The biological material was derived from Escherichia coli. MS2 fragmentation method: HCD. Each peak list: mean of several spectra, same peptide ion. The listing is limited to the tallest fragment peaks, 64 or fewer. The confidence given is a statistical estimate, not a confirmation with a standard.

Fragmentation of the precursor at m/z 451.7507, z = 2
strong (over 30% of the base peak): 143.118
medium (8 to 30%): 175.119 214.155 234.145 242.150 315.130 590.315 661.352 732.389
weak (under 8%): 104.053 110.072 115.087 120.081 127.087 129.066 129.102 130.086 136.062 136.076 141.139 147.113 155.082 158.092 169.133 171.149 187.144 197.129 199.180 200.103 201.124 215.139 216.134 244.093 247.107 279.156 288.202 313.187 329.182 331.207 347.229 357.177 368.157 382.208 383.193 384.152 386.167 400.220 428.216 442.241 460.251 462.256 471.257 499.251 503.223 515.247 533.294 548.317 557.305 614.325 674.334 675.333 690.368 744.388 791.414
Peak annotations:
| m/z | ion |
|---|---|
| 129.066 | int AG |
| 129.102 | y1-18 |
| 130.086 | y1-17 |
| 143.118 | a1 |
| 147.113 | y1 |
| 200.103 | int AAG |
| 201.124 | int IS |
| 214.155 | a2 |
| 216.134 | y2-18 |
| 234.145 | y2 |
| 242.150 | b2 |
| 244.093 | int GAD |
| 313.187 | b3 |
| 315.130 | int AGAD |
| 347.229 | y3 |
| 357.177 | int GADI |
| 462.256 | y4 |
| 533.294 | y5 |
| 590.315 | y6 |
| 661.352 | y7 |
| 732.389 | y8 |
Suggested sequence: (cam)-IAAGADISK
Confidence in the match: secure
Modified residues: carbamidomethylation on the N-terminus
Molecular formula: C38H67N11O14
Calculated mass: 901.4869 Da
Share of listed intensity explained: 67%
Bond coverage: 8 of 8
Protein's organism: Escherichia coli